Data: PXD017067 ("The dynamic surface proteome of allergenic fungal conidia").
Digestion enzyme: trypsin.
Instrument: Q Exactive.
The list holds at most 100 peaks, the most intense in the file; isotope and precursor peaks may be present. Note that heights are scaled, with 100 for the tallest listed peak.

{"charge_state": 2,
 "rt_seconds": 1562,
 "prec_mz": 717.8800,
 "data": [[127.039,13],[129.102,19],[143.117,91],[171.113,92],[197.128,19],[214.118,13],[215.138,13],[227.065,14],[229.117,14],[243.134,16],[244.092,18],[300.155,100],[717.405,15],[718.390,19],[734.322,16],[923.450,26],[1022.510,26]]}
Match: AVEIVSQM[Oxidation]TLAEK
Confidence: 90%
Modified residues: oxidation on M8
Chemical formula: C61H107N15O22S
Mass error: +1.3 ppm
Cleavages seen: 4 of 12
Protein: Probable beta-glucosidase A (bglA, Q4WJJ3)
Protein positions: 57-69
Order taken from the database: A1-V2, S6-K13
Identified fragments: 300.155: b3, 171.113: b2, 143.117: a2, 923.450: y8, 1022.510: y9, 129.102: y1-H2O, 197.128: internal-TL-H2O, 243.134: internal-EI, 229.117: internal-VE, 215.138: internal-TL